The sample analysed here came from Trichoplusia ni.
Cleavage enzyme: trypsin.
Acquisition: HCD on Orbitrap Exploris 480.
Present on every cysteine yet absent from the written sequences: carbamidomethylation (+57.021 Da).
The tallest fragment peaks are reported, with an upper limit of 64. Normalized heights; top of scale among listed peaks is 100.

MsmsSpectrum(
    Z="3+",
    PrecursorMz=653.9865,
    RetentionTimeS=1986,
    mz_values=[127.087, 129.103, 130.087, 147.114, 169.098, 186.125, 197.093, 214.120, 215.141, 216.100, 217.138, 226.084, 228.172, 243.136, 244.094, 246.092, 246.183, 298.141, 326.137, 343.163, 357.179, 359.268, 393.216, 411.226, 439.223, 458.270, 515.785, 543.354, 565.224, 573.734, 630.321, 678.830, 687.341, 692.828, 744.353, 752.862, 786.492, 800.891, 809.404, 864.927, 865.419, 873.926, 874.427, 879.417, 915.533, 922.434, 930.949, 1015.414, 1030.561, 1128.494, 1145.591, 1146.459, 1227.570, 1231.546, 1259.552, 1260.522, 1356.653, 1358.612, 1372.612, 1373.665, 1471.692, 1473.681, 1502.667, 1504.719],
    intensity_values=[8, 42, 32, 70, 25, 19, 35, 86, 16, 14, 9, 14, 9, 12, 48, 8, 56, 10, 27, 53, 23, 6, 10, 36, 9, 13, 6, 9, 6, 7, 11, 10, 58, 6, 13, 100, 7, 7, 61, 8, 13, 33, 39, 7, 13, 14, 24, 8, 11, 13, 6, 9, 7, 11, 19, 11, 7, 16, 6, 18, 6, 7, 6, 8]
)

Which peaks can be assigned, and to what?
{"y1 +K": 147.11, "y2 +V": 246.18, "y3 +I": 359.27, "y5 +PS": 543.35, "y7 +RS": 786.49, "y8 +E": 915.53, "y8++": 458.27, "y9 +D": 1030.56, "y9++": 515.79, "y10 +D": 1145.59, "y11++ +N": 630.32, "y12 +N": 1373.67, "y12++": 687.34, "y13 +M": 1504.72, "y13++": 752.86, "y14++ +L": 809.40, "y15++ +E": 873.93, "y16++ +N": 930.95, "b2 +VN": 214.12, "b3 +E": 343.16, "y1-H2O": 129.10, "y1-NH3": 130.09, "y2-H2O": 228.17, "y4-NH3++": 215.14, "y12-NH3": 1356.65, "y12-NH3++": 678.83, "y13-NH3++": 744.35, "y14-NH3++": 800.89, "y15-H2O++": 864.93, "y15-NH3++": 865.42, "y16-NH3++": 922.43, "b2-NH3": 197.09, "b3-NH3": 326.14, "b4-NH3": 439.22, "a2": 186.13, "int. NE-CO": 216.10, "int. NE-H2O": 226.08, "int. EL": 243.14, "int. NE": 244.09, "int. MN": 246.09, "int. NEL": 357.18, "y15++ iso1": 874.43}

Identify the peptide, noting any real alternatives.
VNELMNNDDERSPSIVK (99%)

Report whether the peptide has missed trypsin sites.
The peptide has 1, after R11.

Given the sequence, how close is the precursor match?
Expected m/z 653.9862; deviation +0.5 ppm.

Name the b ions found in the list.
b2 and b3.

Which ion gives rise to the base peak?
What appears at m/z 752.862 is y13++, namely the last 13 residues (MNNDDERSPSIVK), charge 2+.